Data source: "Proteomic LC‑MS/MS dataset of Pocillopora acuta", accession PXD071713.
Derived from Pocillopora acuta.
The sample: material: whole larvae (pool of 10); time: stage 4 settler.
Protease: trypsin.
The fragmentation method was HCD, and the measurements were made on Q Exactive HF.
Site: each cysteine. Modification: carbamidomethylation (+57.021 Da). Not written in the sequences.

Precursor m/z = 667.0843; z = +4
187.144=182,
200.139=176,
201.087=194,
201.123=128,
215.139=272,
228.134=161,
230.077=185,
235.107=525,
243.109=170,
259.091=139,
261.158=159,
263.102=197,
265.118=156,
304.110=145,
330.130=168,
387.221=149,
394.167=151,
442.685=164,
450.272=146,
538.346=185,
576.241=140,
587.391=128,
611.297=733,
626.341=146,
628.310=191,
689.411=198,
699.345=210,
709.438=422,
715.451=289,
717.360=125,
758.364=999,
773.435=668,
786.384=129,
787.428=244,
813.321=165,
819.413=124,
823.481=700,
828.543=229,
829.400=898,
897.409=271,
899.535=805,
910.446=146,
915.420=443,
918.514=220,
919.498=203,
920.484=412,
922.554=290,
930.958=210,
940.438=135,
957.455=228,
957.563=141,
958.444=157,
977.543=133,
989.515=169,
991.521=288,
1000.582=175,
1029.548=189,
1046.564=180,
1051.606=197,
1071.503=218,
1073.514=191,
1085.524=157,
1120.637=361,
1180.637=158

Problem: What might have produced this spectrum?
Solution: TFEHIASEIGAEEAEEVGVEHLLR (99%)

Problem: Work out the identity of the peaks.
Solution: y4 = 538.346; y11++ = 626.341; b5 = 628.310; b6 = 699.345; b7 = 786.384; y15++ = 819.413; y7 = 823.481; b8-H2O = 897.409; b8 = 915.420; y8 = 922.554; y9 = 1051.606; b10 = 1085.524; y10 = 1180.637

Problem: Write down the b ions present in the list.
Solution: b5, b6, b7, b8 and b10.